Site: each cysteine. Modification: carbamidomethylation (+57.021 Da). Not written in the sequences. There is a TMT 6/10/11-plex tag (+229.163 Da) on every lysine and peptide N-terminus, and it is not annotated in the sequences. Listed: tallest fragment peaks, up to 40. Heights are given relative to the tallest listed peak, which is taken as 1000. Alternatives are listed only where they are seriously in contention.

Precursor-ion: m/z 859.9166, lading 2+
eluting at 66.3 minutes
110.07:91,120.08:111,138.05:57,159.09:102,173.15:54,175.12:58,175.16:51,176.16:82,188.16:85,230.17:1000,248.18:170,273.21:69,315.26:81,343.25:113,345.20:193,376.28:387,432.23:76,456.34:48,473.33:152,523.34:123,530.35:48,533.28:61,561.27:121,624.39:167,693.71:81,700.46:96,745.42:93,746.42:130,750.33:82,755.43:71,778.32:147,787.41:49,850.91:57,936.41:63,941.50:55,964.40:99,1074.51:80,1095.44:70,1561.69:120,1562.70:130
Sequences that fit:
  DSEGCWMTFK, high
Modifications: only the fixed ones; Mass error: -1.3 ppm; Matched intensity: 61%; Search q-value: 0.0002; Measured neutral mass: 1717.819 Da; Order not shown by the fragments: G4-C5
Peak annotations:
376.28,y1
523.34,y2
624.39,y3
755.43,y4
941.50,y5
345.20,b1
432.23,b2
561.27,b3
778.32,b5
964.40,b6
1095.44,b7
533.28,a3
750.33,a5
936.41,a6
850.91,prec-H2O 2+
120.08,Imm-F
159.09,Imm-W
230.17,intact tag

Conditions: The sample material stems from Oreochromis niloticus niloticus. Conditions of this sample: fraction: 10. Proteolytic enzyme: trypsin. Instrument: Q Exactive; fragmentation: HCD.